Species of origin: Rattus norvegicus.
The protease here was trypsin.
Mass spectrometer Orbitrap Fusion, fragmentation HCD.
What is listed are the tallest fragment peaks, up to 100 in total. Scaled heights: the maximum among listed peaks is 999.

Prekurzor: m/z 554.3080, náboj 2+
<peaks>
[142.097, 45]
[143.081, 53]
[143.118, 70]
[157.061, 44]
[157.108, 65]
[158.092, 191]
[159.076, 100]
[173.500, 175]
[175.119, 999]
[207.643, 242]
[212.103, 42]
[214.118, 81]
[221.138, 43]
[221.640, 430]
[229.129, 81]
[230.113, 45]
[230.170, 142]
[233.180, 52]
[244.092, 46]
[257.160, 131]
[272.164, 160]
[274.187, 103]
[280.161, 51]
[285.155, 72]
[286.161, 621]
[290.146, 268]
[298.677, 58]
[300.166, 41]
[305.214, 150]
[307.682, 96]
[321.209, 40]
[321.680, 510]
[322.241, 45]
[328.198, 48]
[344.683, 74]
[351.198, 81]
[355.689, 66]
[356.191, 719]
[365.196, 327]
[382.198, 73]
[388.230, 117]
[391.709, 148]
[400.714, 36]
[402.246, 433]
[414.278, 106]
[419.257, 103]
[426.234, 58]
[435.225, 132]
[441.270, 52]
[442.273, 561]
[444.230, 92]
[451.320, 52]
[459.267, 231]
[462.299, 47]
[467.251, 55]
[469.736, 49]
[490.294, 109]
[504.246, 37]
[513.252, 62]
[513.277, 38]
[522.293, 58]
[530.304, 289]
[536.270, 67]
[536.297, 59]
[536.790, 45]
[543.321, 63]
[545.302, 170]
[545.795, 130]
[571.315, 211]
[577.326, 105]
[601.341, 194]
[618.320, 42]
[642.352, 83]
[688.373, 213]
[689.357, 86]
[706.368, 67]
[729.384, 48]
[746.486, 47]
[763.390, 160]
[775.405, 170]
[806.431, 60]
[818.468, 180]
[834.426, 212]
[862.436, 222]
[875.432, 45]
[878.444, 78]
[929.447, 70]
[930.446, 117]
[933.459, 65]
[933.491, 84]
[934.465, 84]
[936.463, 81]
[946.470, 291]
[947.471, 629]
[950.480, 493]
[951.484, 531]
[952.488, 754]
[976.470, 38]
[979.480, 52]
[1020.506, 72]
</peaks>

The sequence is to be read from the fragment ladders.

Precursor (2+) at m/z 554.3080: neutral mass 1106.601 Da.

Reading the y ions from the C-terminus, with water plus a proton (19.018) as the start:
y1 175.119: +156.101 = R
y2 274.187: +99.068 = V
y ion 402.246: +128.059 = tentatively Q, or A + G, order unknown
y ion 618.320: +216.074 = tentatively D + T, or E + S, order unknown
y ion 689.357: +71.037 = A
Intact peptide (MH+) less the final y ion: 418.25 = N with the terminal +304.21

b series | from N-terminus | start H+ (1.007):
b1 419.257: +418.250 = N with the terminal +304.21
b2 490.294: +71.037 = A
b3 577.326: +87.032 = S
b4 706.368: +129.042 = E
b5 763.390: +57.022 = G
b6 834.426: +71.036 = A
b7 933.491: +99.065 = V
Subtract the last b ion from the whole peptide (MH+, less water): 156.11 = R

This spectrum was matched to (tmtpro)-NASEGAVR, which has a computed mass of 1106.600 Da.

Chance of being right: 99%
Peak assignments: y(1) at 175.119 | y(2) at 274.187 | y(4) at 402.246 | y(6) at 618.320 | y(7) at 689.357 | b(1) at 419.257 | b(2) at 490.294 | b(3) at 577.326 | b(4) at 706.368 | b(5) at 763.390 | b(6) at 834.426 | b(7) at 933.491 | y(1)-18 at 157.108 | y(1)-17 at 158.092 | y(2)-17 at 257.160 | y(3)-17 at 328.198 | y(5)-18 at 513.277 | a(2) at 462.299 | a(6) at 806.431 | parent-18^2 at 545.302 | parent-17^2 at 545.795 | tag ion at 305.214